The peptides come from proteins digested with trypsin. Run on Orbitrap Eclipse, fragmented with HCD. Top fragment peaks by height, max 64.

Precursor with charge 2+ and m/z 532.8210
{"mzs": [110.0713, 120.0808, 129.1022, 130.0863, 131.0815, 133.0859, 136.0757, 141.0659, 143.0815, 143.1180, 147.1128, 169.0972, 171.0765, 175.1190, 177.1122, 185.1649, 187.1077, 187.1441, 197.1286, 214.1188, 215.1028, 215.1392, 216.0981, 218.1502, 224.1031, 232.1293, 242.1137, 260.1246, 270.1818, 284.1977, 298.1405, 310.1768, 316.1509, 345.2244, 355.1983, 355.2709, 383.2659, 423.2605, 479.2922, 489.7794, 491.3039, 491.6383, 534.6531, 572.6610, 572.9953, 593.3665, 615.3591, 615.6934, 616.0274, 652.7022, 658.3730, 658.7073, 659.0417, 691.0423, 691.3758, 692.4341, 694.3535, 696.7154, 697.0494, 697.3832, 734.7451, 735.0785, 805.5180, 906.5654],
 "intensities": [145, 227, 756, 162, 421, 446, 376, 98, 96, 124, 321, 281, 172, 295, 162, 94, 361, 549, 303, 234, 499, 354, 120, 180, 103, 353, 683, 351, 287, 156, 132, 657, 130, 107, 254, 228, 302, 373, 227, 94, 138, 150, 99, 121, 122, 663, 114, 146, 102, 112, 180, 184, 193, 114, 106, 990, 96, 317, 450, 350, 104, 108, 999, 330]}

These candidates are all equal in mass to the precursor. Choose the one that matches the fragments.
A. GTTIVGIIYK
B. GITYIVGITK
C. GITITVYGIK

Option A: GTTIVGIIYK. Matches among the b and y ions: 8 for A, 1 for B and 1 for C.

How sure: 0.99
Peaks accounted for: 805.5180 y7; 692.4341 y6; 129.1022 y1-H2O; 242.1137 b3-H2O; 593.3665 y5; 310.1768 y2; 187.1441 int(TI-CO); 131.0815 a2; 136.0757 Imm-Y; 423.2605 y3; 215.1392 int(TI); 232.1293 a3; 260.1246 b3; 906.5654 y8; 147.1128 y1; 197.1286 int(TI-H2O); 383.2659 int(IVGI); 270.1818 int(IVG); 355.1983 b4-H2O; 130.0863 y1-NH3; 284.1977 int(GII); 141.0659 b2-H2O